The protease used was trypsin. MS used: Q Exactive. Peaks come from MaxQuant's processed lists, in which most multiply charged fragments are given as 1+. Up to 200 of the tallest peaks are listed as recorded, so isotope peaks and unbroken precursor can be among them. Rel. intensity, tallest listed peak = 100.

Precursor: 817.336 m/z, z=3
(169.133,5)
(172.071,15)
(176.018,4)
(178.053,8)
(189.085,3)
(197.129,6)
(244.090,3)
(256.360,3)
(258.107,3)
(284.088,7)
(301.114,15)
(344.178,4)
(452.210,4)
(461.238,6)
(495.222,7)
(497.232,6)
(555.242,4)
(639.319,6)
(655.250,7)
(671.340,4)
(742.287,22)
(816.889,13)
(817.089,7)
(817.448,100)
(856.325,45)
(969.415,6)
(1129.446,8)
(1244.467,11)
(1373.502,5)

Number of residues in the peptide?
Its length is 21 residues.

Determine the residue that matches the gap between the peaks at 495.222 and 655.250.
Delta = 160.028; match: cysteine (C) with carbamidomethylation (residue mass 160.031).

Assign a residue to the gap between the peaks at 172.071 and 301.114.
The observed gap, 129.043, agrees with the residue mass of glutamate (E), 129.043.

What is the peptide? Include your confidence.
GNEPVYTSTQEDC(+57.02)INSC(+57.02)C(+57.02)STK (prob. 0.99)

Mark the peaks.
y7 = 856.325, y6 = 742.287, b3 = 301.114, b2 = 172.071, y10 = 1244.467, y9 = 1129.446, y5 = 655.250, b3-NH3 = 284.088, y4 = 495.222, int. PVYT = 461.238, b5 = 497.232, int. PV = 197.129, y8 = 969.415, int. PV-CO = 169.133, y11 = 1373.502, int. TS = 189.085, int. QE = 258.107

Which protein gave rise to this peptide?
MANSC domain-containing protein 1 (MANSC1, Q9H8J5), residues 51 to 71.

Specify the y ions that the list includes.
y4, y5, y6, y7, y8, y9, y10 and y11.